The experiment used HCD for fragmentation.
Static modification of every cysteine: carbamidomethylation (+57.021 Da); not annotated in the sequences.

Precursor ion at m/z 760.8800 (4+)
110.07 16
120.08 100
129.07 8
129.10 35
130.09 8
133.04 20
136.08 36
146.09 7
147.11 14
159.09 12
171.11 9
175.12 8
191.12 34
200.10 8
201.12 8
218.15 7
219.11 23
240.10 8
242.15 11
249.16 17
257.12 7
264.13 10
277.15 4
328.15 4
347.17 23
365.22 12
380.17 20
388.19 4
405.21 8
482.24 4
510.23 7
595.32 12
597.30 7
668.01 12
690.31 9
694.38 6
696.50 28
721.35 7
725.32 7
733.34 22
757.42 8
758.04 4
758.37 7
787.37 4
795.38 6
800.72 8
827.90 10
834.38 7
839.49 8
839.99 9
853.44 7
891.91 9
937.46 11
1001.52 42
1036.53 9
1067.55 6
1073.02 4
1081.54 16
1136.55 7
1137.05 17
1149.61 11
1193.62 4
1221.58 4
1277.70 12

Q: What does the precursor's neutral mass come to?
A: 3039.491 Da = 4 × (m/z − 1.00728).

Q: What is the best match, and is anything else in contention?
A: FAQYLQQCPFEDHVKLVNEVTEFAK
Match probability: 0.99

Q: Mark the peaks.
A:
y1 147.11
y2 218.15
y3 365.22
y5 595.32
y6 694.38
y8 937.46
y9 1036.53
y10 1149.61
y11 1277.70
y13^2 757.42
y17^2 1001.52
y17^3 668.01
y18^2 1081.54
y18^3 721.35
b2 219.11
b3 347.17
b4 510.23
y1-H2O 129.10
y1-NH3 130.09
y2-NH3 201.12
y18-NH3^2 1073.02
y19-H2O^2 1136.55
y19-NH3^2 1137.05
a2 191.12
a4 482.24
internal AQ 200.10
internal LQ 242.15
internal YL-CO 249.16
internal QQ 257.12
internal YL 277.15
internal QYL 405.21
internal PFEDHV 725.32
immonium H 110.07
immonium F 120.08
immonium C(cam) 133.04
immonium Y 136.08

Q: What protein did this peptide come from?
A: Albumin (ALB, P02768), residues 51 to 75.

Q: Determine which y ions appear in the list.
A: y1, y2, y3, y5, y6, y8, y9, y10, y11, y13, y17 and y18.

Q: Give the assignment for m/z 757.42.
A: The peak at m/z 757.42 comes from y13^2, that is, the last 13 residues (HVKLVNEVTEFAK), charge 2+.